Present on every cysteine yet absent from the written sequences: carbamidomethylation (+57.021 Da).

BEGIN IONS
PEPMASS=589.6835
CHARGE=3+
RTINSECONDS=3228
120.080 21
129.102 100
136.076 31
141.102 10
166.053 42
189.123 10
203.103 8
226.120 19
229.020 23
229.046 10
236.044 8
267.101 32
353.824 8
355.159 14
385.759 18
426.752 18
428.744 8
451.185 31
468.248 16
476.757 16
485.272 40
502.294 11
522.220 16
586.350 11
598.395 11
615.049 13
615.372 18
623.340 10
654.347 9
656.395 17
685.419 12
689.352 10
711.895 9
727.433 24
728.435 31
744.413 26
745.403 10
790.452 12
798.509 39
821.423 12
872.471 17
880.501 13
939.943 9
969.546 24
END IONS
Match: KKLVESLPQEIKANVA
Estimated confidence: 99%
Modifications: none
Monoisotopic mass: 1766.0302 Da
Precursor mass error: -0.9 ppm
Matched intensity: 40%
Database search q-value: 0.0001
Protein's organism: Homo sapiens
What each peak is: 129.102: b2++, 189.123: y2, 355.159: internal-PQE, 476.757: y9-NH3++, 485.272: y9++, 502.294: y5, 598.395: b5, 615.372: y6, 685.419: b6, 744.413: y7, 798.509: b7, 872.471: y8, 969.546: y9
Probably co-isolated: KEITALAPSTM(ox) (2+, m/z 589.31): 166.053: y1, 267.101: y2, 451.185: y4, 522.220: y5, 656.395: b6, 727.433: b7

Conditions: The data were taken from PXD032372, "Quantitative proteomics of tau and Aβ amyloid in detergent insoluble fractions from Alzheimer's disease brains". Species sampled: Homo sapiens. Sample conditions: material: frontal cortex; clinical group: Alzheimer's disease. The enzyme used for digestion was Lys-N. These are HCD spectra acquired on Orbitrap Eclipse.